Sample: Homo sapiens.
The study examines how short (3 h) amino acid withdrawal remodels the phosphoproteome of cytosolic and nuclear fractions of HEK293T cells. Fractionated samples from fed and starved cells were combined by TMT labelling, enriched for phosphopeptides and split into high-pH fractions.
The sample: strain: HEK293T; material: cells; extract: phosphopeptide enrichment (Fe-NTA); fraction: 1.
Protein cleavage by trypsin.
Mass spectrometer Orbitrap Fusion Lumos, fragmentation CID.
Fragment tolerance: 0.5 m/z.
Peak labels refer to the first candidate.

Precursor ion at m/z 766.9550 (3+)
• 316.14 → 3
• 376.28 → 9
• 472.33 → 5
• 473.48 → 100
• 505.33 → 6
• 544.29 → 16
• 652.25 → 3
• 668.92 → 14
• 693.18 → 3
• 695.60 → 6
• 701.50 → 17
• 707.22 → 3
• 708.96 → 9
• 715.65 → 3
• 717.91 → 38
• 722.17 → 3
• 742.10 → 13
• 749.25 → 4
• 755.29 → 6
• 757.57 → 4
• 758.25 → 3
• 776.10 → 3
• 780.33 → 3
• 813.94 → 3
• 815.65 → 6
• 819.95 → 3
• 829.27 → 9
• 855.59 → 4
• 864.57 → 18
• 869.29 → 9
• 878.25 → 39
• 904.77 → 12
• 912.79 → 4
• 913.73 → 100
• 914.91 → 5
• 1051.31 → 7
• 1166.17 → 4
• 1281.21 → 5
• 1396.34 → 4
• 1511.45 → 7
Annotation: y1 376.28, y2 473.48, y3 544.29, b6 1051.31, b7 1166.17, b8 1281.21, b9 1396.34, b10 1511.45, b11++ 813.94, b12++ 878.25, b10-H3PO4++ 707.22, b12-H3PO4++ 829.27, b12-H2O++ 869.29, b13-H3PO4++ or y13-H3PO4++ 864.57, b13-H2O++ or y13-H2O++ 904.77, b13++ or y13++ 913.73
Leading candidate: [TMT6plex]-QDS[Phospho]S[Phospho]DEDDDDDEAPK[TMT6plex] (firm, 99%)
Modifications: a TMT 6/10/11-plex tag on the N-terminus, phosphorylation on S3, phosphorylation on S4 and a TMT 6/10/11-plex tag on K15
Chemical formula: C79[13C]8H135N19[15N]2O47P2
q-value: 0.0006
Protein match: Chromodomain-helicase-DNA-binding protein 2 (CHD2, O14647)
Measured neutral mass: 2297.843 Da
Residues the ladder does not order: Q1-E6